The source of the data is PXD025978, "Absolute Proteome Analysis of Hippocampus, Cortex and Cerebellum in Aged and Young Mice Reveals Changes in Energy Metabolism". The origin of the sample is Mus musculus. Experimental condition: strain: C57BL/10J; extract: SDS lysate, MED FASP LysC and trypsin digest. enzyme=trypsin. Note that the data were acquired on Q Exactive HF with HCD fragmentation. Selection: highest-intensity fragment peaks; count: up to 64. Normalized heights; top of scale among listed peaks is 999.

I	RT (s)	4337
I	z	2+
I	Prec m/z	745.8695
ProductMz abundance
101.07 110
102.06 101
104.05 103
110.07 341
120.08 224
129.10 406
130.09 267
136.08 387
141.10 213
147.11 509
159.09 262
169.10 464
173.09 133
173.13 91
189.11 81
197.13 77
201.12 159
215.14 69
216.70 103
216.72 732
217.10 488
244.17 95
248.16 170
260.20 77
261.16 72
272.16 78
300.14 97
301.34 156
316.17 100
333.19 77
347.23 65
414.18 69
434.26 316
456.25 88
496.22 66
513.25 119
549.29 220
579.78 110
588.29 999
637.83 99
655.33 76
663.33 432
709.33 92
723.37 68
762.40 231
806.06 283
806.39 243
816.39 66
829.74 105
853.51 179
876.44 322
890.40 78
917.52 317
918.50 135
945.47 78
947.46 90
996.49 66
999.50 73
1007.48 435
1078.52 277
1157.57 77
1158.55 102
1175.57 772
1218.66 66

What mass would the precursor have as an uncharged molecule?
Neutral mass: 1489.724 Da; formula: (m/z − 1.00728) × 2.

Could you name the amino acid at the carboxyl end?
K, that is, lysine.

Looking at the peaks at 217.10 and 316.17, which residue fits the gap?
Measured gap 99.07 versus residue mass 99.07: a match to valine (V).

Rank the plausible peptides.
* LCVPAMNVNDSVTK, probability 99%

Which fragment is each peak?
* 104.05 = imm. M
* 129.10 = y1-H2O
* 130.09 = y1-NH3
* 141.10 = internal PA-CO
* 147.11 = y1
* 169.10 = internal PA
* 173.13 = internal VT-CO
* 189.11 = a2
* 197.13 = internal VP
* 201.12 = internal VT
* 217.10 = b2
* 248.16 = y2
* 300.14 = internal CVP
* 316.17 = b3
* 347.23 = y3
* 414.18 = internal PAMN
* 434.26 = y4
* 513.25 = internal PAMNV
* 549.29 = y5
* 579.78 = y11-NH3++
* 588.29 = y11++
* 637.83 = y12++
* 663.33 = y6
* 762.40 = y7
* 876.44 = y8
* 1007.48 = y9
* 1078.52 = y10
* 1157.57 = y11-H2O
* 1158.55 = y11-NH3
* 1175.57 = y11

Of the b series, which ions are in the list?
b2 and b3.